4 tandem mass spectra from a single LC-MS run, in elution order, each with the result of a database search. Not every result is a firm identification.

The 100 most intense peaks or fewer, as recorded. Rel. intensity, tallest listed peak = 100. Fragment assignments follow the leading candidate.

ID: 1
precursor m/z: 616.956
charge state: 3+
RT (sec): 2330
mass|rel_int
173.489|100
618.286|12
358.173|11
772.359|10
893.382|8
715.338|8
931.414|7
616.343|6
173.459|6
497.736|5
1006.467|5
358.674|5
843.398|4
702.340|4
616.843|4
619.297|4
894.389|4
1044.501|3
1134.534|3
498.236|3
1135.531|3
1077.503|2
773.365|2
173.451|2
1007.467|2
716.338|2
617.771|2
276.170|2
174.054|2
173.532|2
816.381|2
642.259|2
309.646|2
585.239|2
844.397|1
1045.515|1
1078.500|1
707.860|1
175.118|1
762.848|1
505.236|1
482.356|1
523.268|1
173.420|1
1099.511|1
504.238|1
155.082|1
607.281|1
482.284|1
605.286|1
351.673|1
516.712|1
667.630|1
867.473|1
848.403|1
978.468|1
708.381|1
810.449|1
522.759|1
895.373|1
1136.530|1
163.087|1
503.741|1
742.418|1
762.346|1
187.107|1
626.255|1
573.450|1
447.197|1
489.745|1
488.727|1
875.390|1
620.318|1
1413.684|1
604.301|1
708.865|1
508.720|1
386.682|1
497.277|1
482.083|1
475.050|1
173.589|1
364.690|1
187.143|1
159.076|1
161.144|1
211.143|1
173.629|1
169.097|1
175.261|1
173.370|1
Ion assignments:
175.12: y1
505.24: y5
309.65: y6(2+)
715.34: y7
358.17: y7(2+)
772.36: y8
386.68: y8(2+)
843.40: y9
604.30: y13(2+)
155.08: b2
585.24: b6
642.26: b7
893.38: b10
1006.47: b11
1077.50: b12
1134.53: b13
978.47: a11
358.67: y7(2+) M+1
716.34: y7 M+1
773.37: y8 M+1
844.40: y9 M+1
894.39: b10 M+1
1007.47: b11 M+1
1078.50: b12 M+1
1135.53: b13 M+1
1136.53: b13 M+2
Suggested sequence: GPP[Oxidation]GP[Oxidation]M[Oxidation]GPPGLAGPP[Oxidation]GESGR, uncertain, 40% or GPP[Oxidation]GPM[Oxidation]GPP[Oxidation]GLAGPP[Oxidation]GESGR, outside chance, 10% or GPP[Oxidation]GP[Oxidation]MGPP[Oxidation]GLAGPP[Oxidation]GESGR, outside chance, 5% or GPP[Oxidation]GPMGP[Oxidation]P[Oxidation]GLAGPP[Oxidation]GESGR, outside chance, 5%
Localization is not certain.

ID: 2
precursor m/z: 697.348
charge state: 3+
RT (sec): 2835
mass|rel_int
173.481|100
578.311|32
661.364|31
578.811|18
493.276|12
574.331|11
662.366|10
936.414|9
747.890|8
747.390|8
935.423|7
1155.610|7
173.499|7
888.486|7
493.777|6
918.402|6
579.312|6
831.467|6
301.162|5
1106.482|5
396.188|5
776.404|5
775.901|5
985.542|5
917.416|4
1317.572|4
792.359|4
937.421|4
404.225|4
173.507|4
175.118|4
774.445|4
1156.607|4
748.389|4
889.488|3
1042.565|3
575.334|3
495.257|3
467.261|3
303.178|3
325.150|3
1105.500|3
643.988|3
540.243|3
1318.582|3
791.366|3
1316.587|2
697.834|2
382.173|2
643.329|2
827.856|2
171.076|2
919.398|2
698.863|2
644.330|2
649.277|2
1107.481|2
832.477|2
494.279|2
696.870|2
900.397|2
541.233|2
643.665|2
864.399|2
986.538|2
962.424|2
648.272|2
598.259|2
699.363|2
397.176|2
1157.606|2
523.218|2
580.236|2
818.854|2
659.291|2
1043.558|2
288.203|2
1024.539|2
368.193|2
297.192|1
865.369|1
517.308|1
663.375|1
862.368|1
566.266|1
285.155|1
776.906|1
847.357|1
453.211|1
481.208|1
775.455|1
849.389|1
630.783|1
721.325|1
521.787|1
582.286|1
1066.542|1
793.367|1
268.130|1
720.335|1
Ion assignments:
175.12: y1
303.18: y3
404.23: y4
517.31: y5
574.33: y6
661.36: y7
774.45: y8
831.47: y9
888.49: y10
985.54: y11
493.28: y11(2+)
1042.57: y12
521.79: y12(2+)
1155.61: y13
578.31: y13(2+)
747.39: y17(2+)
775.90: y18(2+)
540.24: b6
935.42: b11
1105.50: b13
1316.59: b16
523.22: b6-17
580.24: b7-17
847.36: b10-17
917.42: b11-18
918.40: b11-17
171.08: internal P[Oxidation]G
268.13: internal P[Oxidation]GP
325.15: internal GPP[Oxidation]G
382.17: internal P[Oxidation]GPGG
396.19: internal P[Oxidation]GPQ
453.21: internal P[Oxidation]GPQG
495.26: internal P[Oxidation]GPGGI
493.78: y11(2+) M+1
494.28: y11(2+) M+2
575.33: y6 M+1
578.81: y13(2+) M+1
579.31: y13(2+) M+2
662.37: y7 M+1
663.38: y7 M+2
747.89: y17(2+) M+1
748.39: y17(2+) M+2
775.46: y8 M+1
776.40: y18(2+) M+1
776.91: y18(2+) M+2
832.48: y9 M+1
889.49: y10 M+1
919.40: b11-17 M+1
986.54: y11 M+1
1156.61: y13 M+1
1157.61: y13 M+2
Suggested sequence: GSP[Oxidation]GPQGPP[Oxidation]GAP[Oxidation]GPGGISGITGAR, favoured, 65%

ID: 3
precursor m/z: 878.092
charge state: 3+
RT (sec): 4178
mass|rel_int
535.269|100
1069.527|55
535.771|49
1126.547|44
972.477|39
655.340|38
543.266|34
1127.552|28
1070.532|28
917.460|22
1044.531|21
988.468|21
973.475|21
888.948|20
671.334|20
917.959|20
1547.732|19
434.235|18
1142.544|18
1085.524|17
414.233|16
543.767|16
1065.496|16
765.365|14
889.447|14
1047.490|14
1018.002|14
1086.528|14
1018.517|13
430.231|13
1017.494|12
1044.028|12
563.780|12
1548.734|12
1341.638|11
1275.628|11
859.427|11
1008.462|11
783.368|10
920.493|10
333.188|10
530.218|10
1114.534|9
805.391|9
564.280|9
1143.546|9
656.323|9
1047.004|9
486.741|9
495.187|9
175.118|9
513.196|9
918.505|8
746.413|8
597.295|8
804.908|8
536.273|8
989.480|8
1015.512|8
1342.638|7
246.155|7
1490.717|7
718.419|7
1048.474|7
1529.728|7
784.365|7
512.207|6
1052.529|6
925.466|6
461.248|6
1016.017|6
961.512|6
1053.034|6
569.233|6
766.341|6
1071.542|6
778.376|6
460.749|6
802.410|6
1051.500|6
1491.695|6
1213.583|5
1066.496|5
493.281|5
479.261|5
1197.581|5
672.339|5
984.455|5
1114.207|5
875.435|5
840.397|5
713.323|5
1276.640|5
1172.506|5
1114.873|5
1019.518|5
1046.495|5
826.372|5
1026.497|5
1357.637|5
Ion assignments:
414.23: y4
655.34: y7
802.41: y8
859.43: y9
972.48: y10
486.74: y10(2+)
1085.52: y11
543.27: y11(2+)
1142.54: y12
1213.58: y13
1357.64: y15
925.47: y21(2+)
530.22: b6
783.37: b9
1008.46: b12
1065.50: b13
1275.63: b15
1490.72: b18
1547.73: b19
512.21: b6-18
513.20: b6-17
569.23: b7-18
766.34: b9-17
1047.49: b13-18
1048.47: b13-17
1529.73: b19-18
479.26: internal PVGPAG
543.77: y11(2+) M+1
784.37: b9 M+1
973.48: y10 M+1
1066.50: b13 M+1
1086.53: y11 M+1
1143.55: y12 M+1
1276.64: b15 M+1
1548.73: b19 M+1
Suggested sequence: GNDGSVGPVGPAGPIGSAGP[Oxidation]P[Oxidation]GFP[Oxidation]GAP[Oxidation]GPK, outside chance, 35%

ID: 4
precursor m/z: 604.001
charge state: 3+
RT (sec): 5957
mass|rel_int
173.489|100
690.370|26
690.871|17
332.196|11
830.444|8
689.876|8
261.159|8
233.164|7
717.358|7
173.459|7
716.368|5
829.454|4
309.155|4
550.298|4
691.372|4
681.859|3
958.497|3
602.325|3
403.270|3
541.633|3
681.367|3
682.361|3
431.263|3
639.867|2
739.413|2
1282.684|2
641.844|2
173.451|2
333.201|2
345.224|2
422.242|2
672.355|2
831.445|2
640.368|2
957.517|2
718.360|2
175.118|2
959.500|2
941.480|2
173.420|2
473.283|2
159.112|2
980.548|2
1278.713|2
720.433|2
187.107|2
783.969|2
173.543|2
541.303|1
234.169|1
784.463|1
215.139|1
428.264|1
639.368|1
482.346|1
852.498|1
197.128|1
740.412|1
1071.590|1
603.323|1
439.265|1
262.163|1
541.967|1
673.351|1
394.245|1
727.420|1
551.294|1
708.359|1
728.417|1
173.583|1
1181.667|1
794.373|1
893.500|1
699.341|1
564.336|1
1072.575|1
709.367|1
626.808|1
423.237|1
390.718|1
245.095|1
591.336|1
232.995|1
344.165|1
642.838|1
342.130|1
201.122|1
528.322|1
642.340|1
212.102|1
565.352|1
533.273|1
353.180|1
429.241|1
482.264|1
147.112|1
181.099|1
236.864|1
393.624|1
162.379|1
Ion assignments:
175.12: y1
345.22: y3
473.28: y4
602.33: y5
717.36: y6
830.44: y7
958.50: y8
1071.59: y9
1282.68: y11
641.84: y11(2+)
690.37: y12(2+)
261.16: b2
332.20: b3
431.26: b4
528.32: b5
739.41: b7
852.50: b8
980.55: b9
699.34: y6-18
941.48: y8-17
681.37: y12-18(2+)
681.86: y12-17(2+)
233.16: a2
403.27: a4
309.16: internal PPN
422.24: internal PPNL
550.30: internal PPNLQ
234.17: a2 M+1
262.16: b2 M+1
333.20: b3 M+1
603.32: y5 M+1
642.34: y11(2+) M+1
642.84: y11(2+) M+2
682.36: y12-17(2+) M+1
690.87: y12(2+) M+1
691.37: y12(2+) M+2
718.36: y6 M+1
740.41: b7 M+1
831.45: y7 M+1
959.50: y8 M+1
Suggested sequence: LFAVPPNLQLN[Deamidated]EQGLR, favoured, 80% or LFAVPPNLQ[Deamidated]LNEQGLR, outside chance, 15%
Localization is not certain.

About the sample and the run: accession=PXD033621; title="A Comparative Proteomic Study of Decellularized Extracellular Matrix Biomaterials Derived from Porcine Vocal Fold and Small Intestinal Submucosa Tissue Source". The sample comes from Sus scrofa. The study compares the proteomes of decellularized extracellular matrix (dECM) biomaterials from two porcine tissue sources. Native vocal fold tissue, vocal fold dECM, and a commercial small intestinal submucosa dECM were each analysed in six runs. Recorded for this sample: material: small intestinal submucosa; treatment: decellularized (commercial). The protease here was trypsin. These spectra were measured on Orbitrap Fusion.